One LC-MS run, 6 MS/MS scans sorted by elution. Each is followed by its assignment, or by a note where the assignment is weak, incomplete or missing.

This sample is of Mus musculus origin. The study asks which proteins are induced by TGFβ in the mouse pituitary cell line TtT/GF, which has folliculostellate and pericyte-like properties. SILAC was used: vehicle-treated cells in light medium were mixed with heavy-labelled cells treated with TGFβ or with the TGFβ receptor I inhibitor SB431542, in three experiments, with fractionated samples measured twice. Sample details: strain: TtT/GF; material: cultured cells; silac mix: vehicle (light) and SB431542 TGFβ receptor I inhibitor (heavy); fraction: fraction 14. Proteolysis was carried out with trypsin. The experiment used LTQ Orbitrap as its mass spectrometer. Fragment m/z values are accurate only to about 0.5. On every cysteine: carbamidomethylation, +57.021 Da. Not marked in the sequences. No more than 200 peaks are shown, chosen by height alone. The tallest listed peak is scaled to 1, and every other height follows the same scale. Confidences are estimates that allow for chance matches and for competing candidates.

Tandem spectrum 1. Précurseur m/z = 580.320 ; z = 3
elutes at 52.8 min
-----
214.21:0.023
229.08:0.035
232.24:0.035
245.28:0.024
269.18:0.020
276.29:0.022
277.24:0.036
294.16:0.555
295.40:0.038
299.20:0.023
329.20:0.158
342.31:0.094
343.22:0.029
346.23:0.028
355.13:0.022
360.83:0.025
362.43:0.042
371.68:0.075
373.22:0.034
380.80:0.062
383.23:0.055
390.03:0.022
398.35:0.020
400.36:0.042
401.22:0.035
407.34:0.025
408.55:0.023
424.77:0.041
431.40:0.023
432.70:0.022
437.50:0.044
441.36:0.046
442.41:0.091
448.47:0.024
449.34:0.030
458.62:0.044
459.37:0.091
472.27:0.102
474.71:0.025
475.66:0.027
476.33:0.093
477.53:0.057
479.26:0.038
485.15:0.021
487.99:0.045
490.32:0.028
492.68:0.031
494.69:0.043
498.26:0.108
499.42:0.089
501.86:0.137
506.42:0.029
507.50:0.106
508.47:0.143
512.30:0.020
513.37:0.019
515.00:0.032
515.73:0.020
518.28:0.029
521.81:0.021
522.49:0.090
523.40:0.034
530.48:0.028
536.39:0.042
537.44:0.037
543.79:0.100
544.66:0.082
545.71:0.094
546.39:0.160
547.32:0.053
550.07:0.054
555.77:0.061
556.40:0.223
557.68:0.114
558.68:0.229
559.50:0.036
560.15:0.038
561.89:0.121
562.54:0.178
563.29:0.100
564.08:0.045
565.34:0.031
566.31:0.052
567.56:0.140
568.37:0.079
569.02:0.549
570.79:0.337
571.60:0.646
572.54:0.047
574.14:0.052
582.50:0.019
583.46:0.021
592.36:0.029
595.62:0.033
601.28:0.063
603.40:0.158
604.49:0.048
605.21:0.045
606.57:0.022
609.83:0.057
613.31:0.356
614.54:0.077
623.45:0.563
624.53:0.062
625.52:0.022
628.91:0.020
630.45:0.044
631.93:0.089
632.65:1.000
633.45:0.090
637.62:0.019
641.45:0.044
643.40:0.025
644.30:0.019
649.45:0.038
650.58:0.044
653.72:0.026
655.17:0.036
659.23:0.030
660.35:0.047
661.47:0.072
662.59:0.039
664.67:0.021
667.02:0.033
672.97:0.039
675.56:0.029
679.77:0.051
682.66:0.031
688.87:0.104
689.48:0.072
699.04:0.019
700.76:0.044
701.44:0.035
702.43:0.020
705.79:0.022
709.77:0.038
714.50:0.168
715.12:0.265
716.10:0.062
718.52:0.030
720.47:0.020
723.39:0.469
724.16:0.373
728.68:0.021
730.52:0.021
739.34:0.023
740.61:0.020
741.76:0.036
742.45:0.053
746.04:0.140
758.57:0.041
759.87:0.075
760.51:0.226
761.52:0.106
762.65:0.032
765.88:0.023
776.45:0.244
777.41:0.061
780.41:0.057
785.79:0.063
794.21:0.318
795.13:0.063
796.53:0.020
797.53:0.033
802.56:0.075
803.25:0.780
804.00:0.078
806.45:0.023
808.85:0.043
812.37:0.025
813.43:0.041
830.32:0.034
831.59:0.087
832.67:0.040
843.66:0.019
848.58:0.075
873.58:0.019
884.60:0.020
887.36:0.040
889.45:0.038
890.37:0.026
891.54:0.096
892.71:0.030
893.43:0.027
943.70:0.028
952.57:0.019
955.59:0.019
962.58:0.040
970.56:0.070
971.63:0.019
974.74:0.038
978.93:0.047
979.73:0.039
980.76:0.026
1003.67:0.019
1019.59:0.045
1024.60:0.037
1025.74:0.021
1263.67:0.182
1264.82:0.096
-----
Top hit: K[Label:13C(6)]NNIPFQMHTVELR[Label:13C(6)]
Conf.: firm, 99%
Elemental formula: C64[13C]12H123N23O21S | Cleavages seen: 10 of 13 | Source protein: Glutathione S-transferase theta-1 (Gstt1, Q64471) | Neutral mass: 1737.938 Da
Assignments:
294.16: y2
459.37: b4-NH3
476.33: b4
522.49: y4
523.40: y4+i
556.40: b5-NH3
558.68: b9^2
623.45: y5
624.53: y5+i
632.65: y10^2
688.87: y11^2
714.50: b12-H2O^2
720.47: b6
723.39: b12^2
746.04: y12^2
760.51: y6
761.52: y6+i
803.25: y13^2
848.58: b7
891.54: y7
892.71: y7+i
1019.59: y8
1263.67: y10
1264.82: y10+i

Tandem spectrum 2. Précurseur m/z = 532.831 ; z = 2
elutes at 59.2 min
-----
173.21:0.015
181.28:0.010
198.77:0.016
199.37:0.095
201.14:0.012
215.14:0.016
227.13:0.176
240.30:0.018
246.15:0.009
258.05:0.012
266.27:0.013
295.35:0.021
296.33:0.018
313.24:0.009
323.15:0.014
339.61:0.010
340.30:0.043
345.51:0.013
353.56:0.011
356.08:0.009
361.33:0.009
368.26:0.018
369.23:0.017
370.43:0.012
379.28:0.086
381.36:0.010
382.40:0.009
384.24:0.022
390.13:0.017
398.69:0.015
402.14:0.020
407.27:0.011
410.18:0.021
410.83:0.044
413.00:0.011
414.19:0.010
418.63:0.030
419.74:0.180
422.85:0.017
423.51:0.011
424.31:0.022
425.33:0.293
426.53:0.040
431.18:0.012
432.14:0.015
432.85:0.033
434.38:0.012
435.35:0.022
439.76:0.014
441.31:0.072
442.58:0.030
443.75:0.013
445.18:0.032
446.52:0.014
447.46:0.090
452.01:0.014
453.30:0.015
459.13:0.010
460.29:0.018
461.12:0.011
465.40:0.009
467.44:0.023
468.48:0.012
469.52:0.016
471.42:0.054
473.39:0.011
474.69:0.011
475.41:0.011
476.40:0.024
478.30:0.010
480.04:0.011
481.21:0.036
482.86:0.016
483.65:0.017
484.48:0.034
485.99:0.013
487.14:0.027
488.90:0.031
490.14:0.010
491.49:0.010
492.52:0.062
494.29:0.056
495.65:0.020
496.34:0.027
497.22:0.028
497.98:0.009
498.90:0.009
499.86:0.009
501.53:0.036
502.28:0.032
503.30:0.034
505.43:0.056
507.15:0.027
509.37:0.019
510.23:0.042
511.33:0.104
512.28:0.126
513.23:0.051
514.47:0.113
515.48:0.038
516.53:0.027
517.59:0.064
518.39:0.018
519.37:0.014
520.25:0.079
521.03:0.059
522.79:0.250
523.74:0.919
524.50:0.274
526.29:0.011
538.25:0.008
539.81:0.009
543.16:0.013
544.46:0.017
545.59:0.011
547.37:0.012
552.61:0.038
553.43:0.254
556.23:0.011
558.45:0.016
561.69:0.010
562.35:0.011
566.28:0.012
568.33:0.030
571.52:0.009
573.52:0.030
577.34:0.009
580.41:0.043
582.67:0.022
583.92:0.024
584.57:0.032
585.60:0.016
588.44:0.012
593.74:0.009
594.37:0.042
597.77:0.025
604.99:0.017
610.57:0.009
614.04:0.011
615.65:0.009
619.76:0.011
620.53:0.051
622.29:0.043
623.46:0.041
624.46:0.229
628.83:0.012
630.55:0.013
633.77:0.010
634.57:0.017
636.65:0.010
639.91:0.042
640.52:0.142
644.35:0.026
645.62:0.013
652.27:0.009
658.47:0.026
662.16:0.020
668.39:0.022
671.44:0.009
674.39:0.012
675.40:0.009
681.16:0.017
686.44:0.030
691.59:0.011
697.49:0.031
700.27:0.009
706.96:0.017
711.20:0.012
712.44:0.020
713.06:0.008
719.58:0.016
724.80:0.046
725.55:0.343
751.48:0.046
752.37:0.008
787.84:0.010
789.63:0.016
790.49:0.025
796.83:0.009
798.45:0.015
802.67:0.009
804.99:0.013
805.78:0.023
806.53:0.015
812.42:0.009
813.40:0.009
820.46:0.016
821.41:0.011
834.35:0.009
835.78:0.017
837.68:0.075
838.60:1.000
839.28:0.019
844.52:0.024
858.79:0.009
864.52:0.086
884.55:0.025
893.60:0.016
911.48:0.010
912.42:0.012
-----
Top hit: IILTAQPFR[Label:13C(6)]
Conf.: firm, 99%
Elemental formula: C44[13C]6H83N13O12 | Cleavages seen: 6 of 8 | Source protein: Neutral alpha-glucosidase AB (Ganab, Q8BHN3) | Neutral mass: 1063.647 Da
Assignments:
199.37: a2
227.13: b2
340.30: b3
419.74: y7^2
425.33: y3
441.31: b4
523.74: parent-H2O^2
553.43: y4
624.46: y5
640.52: b6
725.55: y6
838.60: y7
884.55: b8

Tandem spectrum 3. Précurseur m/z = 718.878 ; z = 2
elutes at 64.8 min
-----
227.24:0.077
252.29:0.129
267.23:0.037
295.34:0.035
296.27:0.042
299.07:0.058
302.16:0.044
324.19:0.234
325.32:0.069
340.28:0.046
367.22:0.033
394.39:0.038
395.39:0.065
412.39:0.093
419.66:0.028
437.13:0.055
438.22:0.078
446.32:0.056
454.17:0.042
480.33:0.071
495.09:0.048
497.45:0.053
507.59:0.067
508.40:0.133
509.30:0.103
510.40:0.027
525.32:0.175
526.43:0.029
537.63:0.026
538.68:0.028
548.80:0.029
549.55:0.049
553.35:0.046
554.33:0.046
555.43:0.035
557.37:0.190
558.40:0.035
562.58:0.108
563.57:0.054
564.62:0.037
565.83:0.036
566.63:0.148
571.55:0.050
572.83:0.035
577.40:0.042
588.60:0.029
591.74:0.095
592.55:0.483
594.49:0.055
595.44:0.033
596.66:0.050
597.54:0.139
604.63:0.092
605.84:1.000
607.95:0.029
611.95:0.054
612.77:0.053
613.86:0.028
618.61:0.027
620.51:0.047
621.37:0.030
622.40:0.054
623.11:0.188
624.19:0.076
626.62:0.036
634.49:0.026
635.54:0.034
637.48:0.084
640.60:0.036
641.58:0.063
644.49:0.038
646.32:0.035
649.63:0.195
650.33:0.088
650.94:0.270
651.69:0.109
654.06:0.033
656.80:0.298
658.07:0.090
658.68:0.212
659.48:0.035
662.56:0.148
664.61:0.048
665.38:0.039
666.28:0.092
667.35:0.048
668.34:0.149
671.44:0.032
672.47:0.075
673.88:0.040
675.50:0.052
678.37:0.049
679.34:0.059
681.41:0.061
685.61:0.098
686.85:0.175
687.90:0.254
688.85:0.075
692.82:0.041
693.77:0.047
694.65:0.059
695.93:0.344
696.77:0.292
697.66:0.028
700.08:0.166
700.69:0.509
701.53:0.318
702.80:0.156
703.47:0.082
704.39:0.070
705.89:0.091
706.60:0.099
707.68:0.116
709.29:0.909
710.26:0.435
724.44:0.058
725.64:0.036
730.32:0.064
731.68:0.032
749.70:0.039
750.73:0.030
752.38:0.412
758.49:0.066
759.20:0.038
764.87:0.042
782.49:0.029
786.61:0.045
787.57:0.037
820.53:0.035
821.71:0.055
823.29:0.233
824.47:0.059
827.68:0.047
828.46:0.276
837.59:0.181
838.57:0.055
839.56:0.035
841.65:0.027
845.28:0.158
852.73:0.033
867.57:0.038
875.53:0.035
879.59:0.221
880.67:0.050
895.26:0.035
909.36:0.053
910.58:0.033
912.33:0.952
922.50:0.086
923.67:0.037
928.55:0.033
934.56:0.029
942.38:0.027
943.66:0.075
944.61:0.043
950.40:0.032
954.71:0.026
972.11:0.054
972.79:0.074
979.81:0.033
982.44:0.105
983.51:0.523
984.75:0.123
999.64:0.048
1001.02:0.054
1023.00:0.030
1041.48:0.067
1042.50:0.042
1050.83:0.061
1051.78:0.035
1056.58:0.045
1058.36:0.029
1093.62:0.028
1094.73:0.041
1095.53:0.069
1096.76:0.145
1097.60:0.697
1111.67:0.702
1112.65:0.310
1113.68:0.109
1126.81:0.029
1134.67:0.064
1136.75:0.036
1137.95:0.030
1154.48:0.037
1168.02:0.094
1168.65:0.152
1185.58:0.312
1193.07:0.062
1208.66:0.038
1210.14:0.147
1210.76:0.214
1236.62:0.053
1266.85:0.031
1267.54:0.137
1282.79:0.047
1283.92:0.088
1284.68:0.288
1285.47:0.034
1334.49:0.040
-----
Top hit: ILLNACCPGWVK[Label:13C(6)]
Conf.: firm, 99%
Elemental formula: C58[13C]6H103N17O16S2 | Cleavages seen: 10 of 11 | Source protein: Carbonyl reductase [NADPH] 3 (Cbr3, Q8K354) | Neutral mass: 1435.741 Da
Assignments:
227.24: b2
252.29: y2
340.28: b3
508.40: b5-NH3
525.32: b5
526.43: b5+i
592.55: y5
605.84: y10^2
662.56: y11^2
668.34: b6-NH3
685.61: b6
752.38: y6
828.46: b7-NH3
845.28: b7
912.33: y7
982.44: b9-NH3
983.51: y8
999.64: b9
1097.60: y9
1168.65: b10-NH3
1185.58: b10
1210.76: y10
1284.68: b11

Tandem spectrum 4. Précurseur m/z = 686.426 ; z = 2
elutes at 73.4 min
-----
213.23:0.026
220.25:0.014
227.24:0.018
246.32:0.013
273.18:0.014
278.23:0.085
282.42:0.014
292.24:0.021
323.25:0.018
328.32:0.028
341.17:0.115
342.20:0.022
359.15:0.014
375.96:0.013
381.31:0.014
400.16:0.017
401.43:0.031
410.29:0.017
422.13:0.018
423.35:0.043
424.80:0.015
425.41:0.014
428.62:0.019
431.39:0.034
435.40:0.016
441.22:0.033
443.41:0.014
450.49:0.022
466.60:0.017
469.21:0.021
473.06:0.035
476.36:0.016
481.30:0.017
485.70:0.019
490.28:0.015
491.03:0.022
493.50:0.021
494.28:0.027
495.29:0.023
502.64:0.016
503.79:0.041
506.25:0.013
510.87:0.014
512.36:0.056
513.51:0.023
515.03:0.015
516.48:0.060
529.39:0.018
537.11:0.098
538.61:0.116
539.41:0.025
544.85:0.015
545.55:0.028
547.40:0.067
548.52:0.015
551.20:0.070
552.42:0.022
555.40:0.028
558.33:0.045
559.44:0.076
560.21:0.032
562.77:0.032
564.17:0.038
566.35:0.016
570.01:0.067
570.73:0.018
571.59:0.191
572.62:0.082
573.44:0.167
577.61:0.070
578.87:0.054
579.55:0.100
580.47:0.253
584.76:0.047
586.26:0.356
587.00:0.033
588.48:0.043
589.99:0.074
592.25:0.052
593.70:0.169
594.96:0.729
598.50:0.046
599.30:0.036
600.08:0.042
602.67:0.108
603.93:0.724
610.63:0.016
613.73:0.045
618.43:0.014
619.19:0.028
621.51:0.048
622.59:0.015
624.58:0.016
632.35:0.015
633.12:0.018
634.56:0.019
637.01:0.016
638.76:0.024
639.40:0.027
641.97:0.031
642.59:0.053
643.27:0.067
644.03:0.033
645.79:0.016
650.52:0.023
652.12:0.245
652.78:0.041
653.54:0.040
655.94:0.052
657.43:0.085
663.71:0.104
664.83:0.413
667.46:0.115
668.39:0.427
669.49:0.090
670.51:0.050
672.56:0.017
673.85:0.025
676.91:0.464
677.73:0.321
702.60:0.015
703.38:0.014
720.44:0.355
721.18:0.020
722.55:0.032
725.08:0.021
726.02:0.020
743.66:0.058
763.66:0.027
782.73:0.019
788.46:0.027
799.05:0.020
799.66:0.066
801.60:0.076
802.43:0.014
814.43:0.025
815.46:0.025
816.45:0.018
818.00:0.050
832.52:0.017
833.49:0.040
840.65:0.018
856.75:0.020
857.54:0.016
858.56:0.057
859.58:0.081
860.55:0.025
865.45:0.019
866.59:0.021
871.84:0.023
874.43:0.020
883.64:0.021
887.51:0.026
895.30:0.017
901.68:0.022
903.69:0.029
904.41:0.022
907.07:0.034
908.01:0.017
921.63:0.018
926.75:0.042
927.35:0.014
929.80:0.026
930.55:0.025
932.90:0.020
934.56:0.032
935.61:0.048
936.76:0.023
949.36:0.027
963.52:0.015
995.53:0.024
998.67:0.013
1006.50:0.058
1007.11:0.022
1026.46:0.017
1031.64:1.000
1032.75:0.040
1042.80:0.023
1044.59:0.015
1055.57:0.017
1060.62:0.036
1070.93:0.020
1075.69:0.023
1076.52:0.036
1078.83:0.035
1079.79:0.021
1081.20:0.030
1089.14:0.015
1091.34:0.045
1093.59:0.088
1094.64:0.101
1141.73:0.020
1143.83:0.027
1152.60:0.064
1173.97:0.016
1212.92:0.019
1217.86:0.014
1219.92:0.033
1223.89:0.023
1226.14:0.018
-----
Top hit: VLQPTIFPVVPR[Label:13C(6)]
Conf.: firm, 99%
Elemental formula: C60[13C]6H108N16O15 | Cleavages seen: 8 of 11 | Source protein: Long-chain-fatty-acid--CoA ligase 1 (Acsl1, P41216) | Neutral mass: 1370.837 Da
Assignments:
213.23: b2
278.23: y2
341.17: b3
555.40: y5-H2O
573.44: y5
580.47: y10^2
720.44: y6
833.49: y7
934.56: y8
995.53: b9
1031.64: y9
1032.75: y9+i
1094.64: b10

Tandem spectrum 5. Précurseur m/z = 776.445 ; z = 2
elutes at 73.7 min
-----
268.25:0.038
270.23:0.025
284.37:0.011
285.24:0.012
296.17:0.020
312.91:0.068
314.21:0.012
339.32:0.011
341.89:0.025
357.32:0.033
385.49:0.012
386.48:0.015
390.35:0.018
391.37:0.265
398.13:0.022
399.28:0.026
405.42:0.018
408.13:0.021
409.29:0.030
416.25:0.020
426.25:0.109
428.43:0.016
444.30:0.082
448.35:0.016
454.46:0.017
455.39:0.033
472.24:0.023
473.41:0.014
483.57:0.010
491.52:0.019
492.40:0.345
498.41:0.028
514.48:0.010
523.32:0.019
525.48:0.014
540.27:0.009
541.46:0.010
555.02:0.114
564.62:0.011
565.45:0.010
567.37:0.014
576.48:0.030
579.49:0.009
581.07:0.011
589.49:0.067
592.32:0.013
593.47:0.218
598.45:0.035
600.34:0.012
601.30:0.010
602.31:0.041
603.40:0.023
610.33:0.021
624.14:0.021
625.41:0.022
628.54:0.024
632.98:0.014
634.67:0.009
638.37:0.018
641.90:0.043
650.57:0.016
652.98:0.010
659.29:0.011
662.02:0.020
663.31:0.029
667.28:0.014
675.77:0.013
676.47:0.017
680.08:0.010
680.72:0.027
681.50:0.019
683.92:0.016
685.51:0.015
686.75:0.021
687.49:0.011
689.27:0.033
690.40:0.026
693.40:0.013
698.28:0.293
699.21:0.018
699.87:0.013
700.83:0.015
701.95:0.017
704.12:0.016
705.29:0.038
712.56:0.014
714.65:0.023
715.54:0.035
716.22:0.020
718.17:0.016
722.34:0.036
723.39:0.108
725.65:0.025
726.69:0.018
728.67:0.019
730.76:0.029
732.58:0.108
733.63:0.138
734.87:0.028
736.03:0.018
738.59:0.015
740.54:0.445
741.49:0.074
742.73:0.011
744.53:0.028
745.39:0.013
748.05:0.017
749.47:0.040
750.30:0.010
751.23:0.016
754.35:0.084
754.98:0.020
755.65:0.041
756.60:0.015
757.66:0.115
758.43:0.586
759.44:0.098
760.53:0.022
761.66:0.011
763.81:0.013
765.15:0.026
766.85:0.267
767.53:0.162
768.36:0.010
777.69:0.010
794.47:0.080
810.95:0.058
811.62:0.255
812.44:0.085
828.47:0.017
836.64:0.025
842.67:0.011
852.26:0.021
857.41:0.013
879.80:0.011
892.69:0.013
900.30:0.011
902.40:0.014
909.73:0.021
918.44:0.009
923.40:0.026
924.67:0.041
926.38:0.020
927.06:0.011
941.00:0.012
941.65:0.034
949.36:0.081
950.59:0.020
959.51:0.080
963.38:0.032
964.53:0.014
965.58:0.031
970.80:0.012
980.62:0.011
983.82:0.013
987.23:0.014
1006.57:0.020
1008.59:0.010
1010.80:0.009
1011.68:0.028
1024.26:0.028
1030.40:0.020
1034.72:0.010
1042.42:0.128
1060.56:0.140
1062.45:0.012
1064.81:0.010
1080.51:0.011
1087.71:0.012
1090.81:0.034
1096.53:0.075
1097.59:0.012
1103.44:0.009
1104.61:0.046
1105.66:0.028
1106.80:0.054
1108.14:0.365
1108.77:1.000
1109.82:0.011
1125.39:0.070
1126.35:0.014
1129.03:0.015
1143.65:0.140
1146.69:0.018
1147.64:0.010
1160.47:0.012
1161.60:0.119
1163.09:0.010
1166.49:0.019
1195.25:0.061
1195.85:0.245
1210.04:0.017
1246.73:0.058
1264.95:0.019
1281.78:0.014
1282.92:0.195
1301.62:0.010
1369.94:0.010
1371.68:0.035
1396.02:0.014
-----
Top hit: GVLSSPSLAFTTPIR[Label:13C(6)]
Conf.: firm, 99%
Elemental formula: C64[13C]6H116N18O21 | Cleavages seen: 10 of 14 | Source protein: Nucleoporin NUP35 (Nup35, Q8R4R6) | Neutral mass: 1550.875 Da
Assignments:
270.23: b3
357.32: b4
391.37: y3
426.25: b5-H2O
444.30: b5
492.40: y4
555.02: y10^2
576.48: y5-NH3
593.47: y5
610.33: b7-H2O
628.54: b7
723.39: b8-H2O or y6-NH3
740.54: y6
767.53: parent-H2O^2
811.62: y7
924.67: y8
941.65: b10-H2O
959.51: b10
1011.68: y9
1060.56: b11
1090.81: y10-H2O
1108.77: y10
1109.82: y10+i
1143.65: b12-H2O
1161.60: b12
1195.85: y11
1282.92: y12

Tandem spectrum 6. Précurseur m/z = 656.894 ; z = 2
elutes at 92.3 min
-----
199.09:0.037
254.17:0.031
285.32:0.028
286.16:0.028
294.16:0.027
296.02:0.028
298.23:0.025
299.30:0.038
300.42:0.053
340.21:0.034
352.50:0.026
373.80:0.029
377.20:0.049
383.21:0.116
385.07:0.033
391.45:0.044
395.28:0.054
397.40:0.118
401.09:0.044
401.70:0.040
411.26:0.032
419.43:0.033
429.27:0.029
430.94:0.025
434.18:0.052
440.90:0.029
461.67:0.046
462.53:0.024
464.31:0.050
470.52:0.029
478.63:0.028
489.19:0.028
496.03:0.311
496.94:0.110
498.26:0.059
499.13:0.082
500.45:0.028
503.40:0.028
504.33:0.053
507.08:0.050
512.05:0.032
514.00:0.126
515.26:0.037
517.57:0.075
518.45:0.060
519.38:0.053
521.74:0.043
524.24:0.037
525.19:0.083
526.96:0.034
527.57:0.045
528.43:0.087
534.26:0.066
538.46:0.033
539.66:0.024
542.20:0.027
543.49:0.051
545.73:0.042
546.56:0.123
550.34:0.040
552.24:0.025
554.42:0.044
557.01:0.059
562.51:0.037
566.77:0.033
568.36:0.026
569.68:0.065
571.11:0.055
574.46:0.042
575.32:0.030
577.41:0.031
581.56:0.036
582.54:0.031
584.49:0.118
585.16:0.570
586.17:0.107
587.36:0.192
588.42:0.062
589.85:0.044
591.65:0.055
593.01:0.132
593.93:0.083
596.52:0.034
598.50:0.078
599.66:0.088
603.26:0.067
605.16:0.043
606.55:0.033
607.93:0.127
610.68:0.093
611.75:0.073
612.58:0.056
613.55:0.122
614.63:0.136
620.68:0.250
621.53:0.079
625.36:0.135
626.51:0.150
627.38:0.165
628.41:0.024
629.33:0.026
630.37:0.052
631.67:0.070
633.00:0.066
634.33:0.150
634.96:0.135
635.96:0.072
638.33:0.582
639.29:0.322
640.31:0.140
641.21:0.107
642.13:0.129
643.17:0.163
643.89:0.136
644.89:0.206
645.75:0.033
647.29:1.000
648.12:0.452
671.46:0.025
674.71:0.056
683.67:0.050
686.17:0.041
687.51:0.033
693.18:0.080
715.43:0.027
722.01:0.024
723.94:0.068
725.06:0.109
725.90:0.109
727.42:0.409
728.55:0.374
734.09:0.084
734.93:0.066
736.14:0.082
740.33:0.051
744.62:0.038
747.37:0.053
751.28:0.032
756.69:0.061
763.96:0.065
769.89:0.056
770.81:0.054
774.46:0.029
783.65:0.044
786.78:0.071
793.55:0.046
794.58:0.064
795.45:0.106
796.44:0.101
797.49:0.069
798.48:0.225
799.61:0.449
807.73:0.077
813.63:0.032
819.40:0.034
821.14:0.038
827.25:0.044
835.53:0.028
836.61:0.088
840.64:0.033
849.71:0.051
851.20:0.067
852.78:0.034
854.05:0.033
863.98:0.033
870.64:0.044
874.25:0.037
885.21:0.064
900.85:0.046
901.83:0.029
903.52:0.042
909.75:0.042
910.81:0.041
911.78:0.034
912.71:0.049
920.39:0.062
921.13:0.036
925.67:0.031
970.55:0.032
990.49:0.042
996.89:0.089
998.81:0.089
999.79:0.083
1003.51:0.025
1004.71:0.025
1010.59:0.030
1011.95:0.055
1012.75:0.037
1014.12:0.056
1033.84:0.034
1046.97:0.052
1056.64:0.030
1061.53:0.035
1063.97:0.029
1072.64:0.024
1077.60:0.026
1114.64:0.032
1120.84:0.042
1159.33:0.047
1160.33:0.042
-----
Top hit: no peptide assigned
Neutral mass: 1311.773 Da